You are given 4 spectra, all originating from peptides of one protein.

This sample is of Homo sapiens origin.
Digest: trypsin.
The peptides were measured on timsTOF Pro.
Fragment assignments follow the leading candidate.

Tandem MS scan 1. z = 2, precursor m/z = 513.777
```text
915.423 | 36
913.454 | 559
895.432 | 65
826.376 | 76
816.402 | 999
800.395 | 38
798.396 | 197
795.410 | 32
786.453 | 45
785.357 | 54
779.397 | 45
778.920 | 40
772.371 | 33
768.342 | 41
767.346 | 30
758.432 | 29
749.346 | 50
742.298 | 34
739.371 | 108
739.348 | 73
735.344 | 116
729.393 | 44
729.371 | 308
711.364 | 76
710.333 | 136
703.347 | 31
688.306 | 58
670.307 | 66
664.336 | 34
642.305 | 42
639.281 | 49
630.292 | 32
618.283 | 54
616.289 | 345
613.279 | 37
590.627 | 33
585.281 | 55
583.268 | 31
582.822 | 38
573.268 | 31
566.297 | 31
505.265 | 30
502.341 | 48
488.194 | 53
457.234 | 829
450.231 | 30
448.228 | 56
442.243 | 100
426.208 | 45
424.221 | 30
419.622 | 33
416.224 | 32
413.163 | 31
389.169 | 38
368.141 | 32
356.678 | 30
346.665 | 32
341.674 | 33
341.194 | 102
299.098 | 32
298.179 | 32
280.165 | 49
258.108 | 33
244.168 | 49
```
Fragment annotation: 341.19 y3 | 442.24 y4 | 616.29 y5 | 729.37 y6 | 816.40 y7 | 913.45 y8 | 457.23 y8^2 | 298.18 b3 | 711.36 y6-H2O | 356.68 y6-NH3^2 | 798.40 y7-H2O | 895.43 y8-H2O | 448.23 y8-H2O^2 | 280.17 b3-H2O | 505.27 precursor-NH3^2 | 413.16 C[+71.0371]TH internal | 573.27 PSLC[+71.0371]T internal | 710.33 PSLC[+71.0371]TH internal
Peptide call: IPSLC[+71.0371]THGK - 0.99

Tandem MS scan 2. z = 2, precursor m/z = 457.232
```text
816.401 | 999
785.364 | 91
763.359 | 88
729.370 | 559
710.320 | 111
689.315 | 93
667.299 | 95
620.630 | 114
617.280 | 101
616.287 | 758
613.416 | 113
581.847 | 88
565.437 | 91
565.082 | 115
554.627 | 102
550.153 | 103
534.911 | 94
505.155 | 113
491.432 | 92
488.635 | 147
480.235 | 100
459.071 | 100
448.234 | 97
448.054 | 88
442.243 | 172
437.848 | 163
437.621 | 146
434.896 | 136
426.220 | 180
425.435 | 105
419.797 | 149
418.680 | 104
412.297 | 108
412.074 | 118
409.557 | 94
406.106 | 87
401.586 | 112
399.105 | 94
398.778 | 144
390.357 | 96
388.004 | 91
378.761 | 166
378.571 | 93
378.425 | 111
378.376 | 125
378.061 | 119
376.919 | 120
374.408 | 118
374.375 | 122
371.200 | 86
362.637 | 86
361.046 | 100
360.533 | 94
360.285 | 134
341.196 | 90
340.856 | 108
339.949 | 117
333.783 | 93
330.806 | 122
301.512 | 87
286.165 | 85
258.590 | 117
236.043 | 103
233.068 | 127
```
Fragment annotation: 341.20 y3 | 442.24 y4 | 616.29 y5 | 729.37 y6 | 816.40 y7 | 710.32 b6 | 448.23 precursor-H2O^2
Peptide call: PSLC[+71.0371]THGK - 0.99

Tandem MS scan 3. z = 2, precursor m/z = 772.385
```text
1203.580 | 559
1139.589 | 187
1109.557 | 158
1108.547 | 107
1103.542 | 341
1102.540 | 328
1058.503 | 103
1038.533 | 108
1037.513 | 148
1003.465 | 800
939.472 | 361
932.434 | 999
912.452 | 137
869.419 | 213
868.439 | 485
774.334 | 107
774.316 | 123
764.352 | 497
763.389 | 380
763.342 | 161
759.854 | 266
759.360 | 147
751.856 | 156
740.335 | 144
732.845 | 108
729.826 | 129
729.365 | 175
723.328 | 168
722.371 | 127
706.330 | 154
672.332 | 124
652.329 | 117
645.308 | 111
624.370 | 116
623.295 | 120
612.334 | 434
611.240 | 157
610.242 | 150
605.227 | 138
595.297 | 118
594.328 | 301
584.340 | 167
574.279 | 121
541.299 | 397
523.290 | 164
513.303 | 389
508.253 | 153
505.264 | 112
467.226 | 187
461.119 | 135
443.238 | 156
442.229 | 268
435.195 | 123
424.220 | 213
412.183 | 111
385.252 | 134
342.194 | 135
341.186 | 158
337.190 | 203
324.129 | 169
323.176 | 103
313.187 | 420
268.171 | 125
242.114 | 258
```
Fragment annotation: 385.25 y3 | 706.33 y5 | 932.43 y7 | 1003.47 y8 | 1102.54 y9 | 1203.58 y10 | 242.11 b3 | 341.19 b4 | 442.23 b5 | 541.30 b6 | 612.33 b7 | 868.44 y7-CH4SO | 939.47 y8-CH4SO | 1038.53 y9-CH4SO | 1139.59 y10-CH4SO | 323.18 b4-H2O | 424.22 b5-H2O | 523.29 b6-H2O | 594.33 b7-H2O | 313.19 a4 | 513.30 a6 | 584.34 a7 | 763.39 precursor-H2O^2 | 1103.54 y9 M+1
Peptide call: SPGVTVAPEM[+15.9949]C[+71.0371]PIR - 0.98

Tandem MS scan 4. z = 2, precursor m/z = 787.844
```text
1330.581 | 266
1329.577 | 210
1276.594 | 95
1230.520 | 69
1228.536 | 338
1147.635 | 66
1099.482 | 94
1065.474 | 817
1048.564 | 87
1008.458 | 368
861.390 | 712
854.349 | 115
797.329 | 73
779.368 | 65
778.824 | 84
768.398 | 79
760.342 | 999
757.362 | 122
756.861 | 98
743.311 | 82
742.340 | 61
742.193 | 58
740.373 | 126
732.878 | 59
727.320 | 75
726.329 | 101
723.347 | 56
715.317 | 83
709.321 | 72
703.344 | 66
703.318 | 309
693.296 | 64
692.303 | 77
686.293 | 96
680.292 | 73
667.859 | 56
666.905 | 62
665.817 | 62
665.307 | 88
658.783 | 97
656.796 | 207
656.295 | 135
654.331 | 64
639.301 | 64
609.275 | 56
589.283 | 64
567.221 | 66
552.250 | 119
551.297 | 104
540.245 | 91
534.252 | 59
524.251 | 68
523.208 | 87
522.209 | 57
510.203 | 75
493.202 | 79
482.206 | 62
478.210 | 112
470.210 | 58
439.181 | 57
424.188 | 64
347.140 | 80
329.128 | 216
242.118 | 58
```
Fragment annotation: 478.21 y3 | 703.32 y5 | 760.34 y6 | 861.39 y7 | 1008.46 y8 | 1065.47 y9 | 1228.54 y10 | 1329.58 y11 | 665.31 y11^2 | 347.14 b3 | 510.20 b4 | 567.22 b5 | 686.29 y5-NH3 | 742.34 y6-H2O | 743.31 y6-NH3 | 656.30 y11-H2O^2 | 656.80 y11-NH3^2 | 329.13 b3-H2O | 797.33 b7-H2O | 854.35 b8-H2O | 482.21 a4 | 778.82 precursor-H2O^2 | 1330.58 y11 M+1
Peptide call: AC[+71.0371]TYGFTGPQC[+71.0371]ER - 0.99

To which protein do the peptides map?
Fibrillin-1 (FBN1, P35555).